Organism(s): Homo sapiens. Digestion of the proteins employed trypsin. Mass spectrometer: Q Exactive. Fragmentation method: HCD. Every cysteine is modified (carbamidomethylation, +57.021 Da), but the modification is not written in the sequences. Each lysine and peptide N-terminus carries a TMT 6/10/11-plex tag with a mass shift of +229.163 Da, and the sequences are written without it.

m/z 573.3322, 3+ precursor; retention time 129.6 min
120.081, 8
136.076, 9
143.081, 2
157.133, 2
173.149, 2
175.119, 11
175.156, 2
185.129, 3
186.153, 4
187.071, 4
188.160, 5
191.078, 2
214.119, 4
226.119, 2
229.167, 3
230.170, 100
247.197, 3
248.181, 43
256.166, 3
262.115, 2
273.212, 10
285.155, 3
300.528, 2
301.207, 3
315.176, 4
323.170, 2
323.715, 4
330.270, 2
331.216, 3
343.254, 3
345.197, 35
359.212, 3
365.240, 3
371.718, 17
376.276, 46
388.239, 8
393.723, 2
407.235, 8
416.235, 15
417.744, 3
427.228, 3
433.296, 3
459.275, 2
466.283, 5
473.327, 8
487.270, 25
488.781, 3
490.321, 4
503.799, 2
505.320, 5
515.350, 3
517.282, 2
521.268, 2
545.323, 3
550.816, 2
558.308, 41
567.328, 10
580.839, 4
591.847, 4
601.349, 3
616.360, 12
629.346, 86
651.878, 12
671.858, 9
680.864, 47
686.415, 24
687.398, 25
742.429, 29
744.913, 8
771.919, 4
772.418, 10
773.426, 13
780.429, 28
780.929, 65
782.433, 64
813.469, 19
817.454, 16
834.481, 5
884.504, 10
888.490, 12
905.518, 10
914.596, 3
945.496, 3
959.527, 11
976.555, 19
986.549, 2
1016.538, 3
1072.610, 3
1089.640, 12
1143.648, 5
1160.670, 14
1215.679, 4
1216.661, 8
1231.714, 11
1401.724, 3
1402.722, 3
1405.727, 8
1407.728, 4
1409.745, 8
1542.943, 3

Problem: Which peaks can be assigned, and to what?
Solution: 376.276 is y1; 834.481 is y5; 417.744 is y5++; 905.518 is y6; 976.555 is y7; 488.781 is y7++; 1089.640 is y8; 545.323 is y8++; 1160.670 is y9; 580.839 is y9++; 1231.714 is y10; 616.360 is y10++; 651.878 is y11++; 687.398 is y12++; 345.197 is b1; 416.235 is b2; 487.270 is b3; 558.308 is b4; 629.346 is b5; 742.429 is b6; 813.469 is b7; 884.504 is b8; 671.858 is b12++; 515.350 is y2-NH3; 686.415 is y4-NH3; 817.454 is y5-NH3; 888.490 is y6-NH3; 959.527 is y7-NH3; 1072.610 is y8-NH3; 1143.648 is y9-NH3; 388.239 is a2; 459.275 is a3; 601.349 is a5; 567.328 is precursor-H2O+++; 143.081 is internal AA; 157.133 is internal AL-CO; 185.129 is internal AL; 214.119 is internal AAA; 256.166 is internal AAL; 285.155 is internal AAAA; 230.170 is cleaved tag

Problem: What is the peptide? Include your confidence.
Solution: DAAAALAAMNGRK
Match probability: 99%
Competing matches: none